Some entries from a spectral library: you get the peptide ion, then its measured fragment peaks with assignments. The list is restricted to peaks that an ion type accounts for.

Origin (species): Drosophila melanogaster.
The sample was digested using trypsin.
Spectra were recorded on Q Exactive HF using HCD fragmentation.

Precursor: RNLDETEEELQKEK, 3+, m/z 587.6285
101.072 (18) [Imm-Q]
102.055 (100) [Imm-E]
129.102 (99) [y1-H2O]
130.086 (22) [y1-NH3]
147.113 (32) [y1]
200.139 (9) [internal NL-CO]
217.082 (7) [internal DE-CO]
228.134 (9) [internal NL]
229.117 (9) [internal LD]
231.097 (12) [internal ET]
241.083 (13) [internal EE-H2O]
242.150 (9) [internal LQ]
245.076 (13) [internal DE]
258.144 (16) [y2-H2O]
259.092 (14) [internal EE]
271.153 (9) [b2]
276.156 (13) [y2]
356.175 (7) [b6-H2O 2+]
356.240 (8) [a3]
384.236 (19) [b3]
404.252 (23) [y3]
420.696 (8) [b7-H2O 2+]
482.233 (8) [b4-NH3]
499.262 (76) [b4]
514.302 (11) [y4-H2O]
515.284 (14) [y4-NH3]
532.310 (15) [y4]
600.312 (10) [a5]
628.304 (60) [b5]
645.394 (23) [y5]
701.358 (14) [a6]
711.342 (36) [b6-H2O]
729.354 (36) [b6]
774.436 (19) [y6]
858.394 (39) [b7]
885.463 (7) [y7-H2O]
886.448 (8) [y7-NH3]
903.479 (28) [y7]
987.440 (18) [b8]
1032.527 (11) [y8]
1116.480 (16) [b9]
How sure: 99%